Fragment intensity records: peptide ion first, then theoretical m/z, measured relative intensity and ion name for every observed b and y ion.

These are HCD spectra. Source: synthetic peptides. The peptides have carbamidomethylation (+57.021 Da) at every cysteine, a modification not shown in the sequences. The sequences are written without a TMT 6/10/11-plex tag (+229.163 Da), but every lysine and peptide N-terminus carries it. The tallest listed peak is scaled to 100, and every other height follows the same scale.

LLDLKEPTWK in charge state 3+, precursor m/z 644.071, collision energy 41
343.254 (Intensität 55) = b1
376.276 (Intensität 50) = y1
380.731 (Intensität 2) = y4(2+)
456.338 (Intensität 22) = b2
521.357 (Intensität 20) = b5(2+)
562.355 (Intensität 35) = y2
571.365 (Intensität 100) = b3
585.879 (Intensität 24) = b6(2+)
623.882 (Intensität 7) = y6(2+)
634.405 (Intensität 5) = b7(2+)
663.403 (Intensität 19) = y3
680.424 (Intensität 32) = y7(2+)
684.449 (Intensität 22) = b4
684.929 (Intensität 8) = b8(2+)
737.937 (Intensität 12) = y8(2+)
760.456 (Intensität 99) = y4
777.968 (Intensität 3) = b9(2+)
794.479 (Intensität 14) = y9(2+)
889.498 (Intensität 20) = y5
1041.707 (Intensität 2) = b5
1170.750 (Intensität 5) = b6
1246.756 (Intensität 3) = y6

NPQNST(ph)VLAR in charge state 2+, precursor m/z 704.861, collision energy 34
175.119 (Intensität 40) = y1
246.156 (Intensität 13) = y2
344.213 (Intensität 100) = b1
359.240 (Intensität 17) = y3
441.266 (Intensität 4) = b2
458.309 (Intensität 24) = y4
569.324 (Intensität 8) = b3
683.367 (Intensität 15) = b4
770.399 (Intensität 3) = b5

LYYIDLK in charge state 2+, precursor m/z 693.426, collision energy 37
343.254 (Intensität 76) = b1
376.276 (Intensität 38) = y1
489.360 (Intensität 100) = y2
506.318 (Intensität 47) = b2
604.387 (Intensität 35) = y3
669.381 (Intensität 42) = b3
717.471 (Intensität 23) = y4
782.465 (Intensität 16) = b4
880.534 (Intensität 23) = y5
897.492 (Intensität 54) = b5
1010.576 (Intensität 8) = b6
1043.597 (Intensität 25) = y6

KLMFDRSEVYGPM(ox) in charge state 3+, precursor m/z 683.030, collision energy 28
166.053 (Intensität 15) = y1
263.106 (Intensität 95) = y2
294.218 (Intensität 11) = b1(2+)
320.127 (Intensität 68) = y3
350.760 (Intensität 10) = b2(2+)
416.280 (Intensität 18) = b3(2+)
483.191 (Intensität 19) = y4
489.814 (Intensität 4) = b4(2+)
547.328 (Intensität 32) = b5(2+)
582.259 (Intensität 2) = y5
587.428 (Intensität 2) = b1
625.378 (Intensität 5) = b6(2+)
668.894 (Intensität 8) = b7(2+)
733.416 (Intensität 37) = b8(2+)
782.950 (Intensität 54) = b9(2+)
864.481 (Intensität 71) = b10(2+)
892.992 (Intensität 100) = b11(2+)
954.435 (Intensität 8) = y8
1093.648 (Intensität 2) = b5
1216.530 (Intensität 3) = y10